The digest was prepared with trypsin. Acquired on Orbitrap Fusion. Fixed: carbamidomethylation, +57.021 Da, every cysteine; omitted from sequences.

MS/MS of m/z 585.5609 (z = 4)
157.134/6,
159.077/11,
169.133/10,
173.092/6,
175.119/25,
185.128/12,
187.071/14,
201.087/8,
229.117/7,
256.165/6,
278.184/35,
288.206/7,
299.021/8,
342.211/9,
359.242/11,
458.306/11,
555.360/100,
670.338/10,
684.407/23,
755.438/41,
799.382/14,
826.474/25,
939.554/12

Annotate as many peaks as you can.
- y1 +R, 175.119
- y2 +L, 288.206
- y3 +A, 359.242
- y4 +V, 458.306
- y5 +P, 555.360
- y5(2+), 278.184
- y6 +E, 684.407
- y7 +A, 755.438
- y8 +A, 826.474
- y9 +L, 939.554
- b2 +AD, 187.071
- b7, 670.338
- b8 +E, 799.382
- y3-NH3, 342.211
- a2, 159.077
- AL-CO internal, 157.134
- TA internal, 173.092
- AL internal, 185.128
- EA internal, 201.087
- DL internal, 229.117
- AAL internal, 256.165

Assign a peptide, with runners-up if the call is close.
ADLDAALEAMTAAGVLAAEPVALR
Probability: 0.99

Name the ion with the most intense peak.
m/z 555.360 represents y5, namely the last 5 residues (PVALR), charge 1+.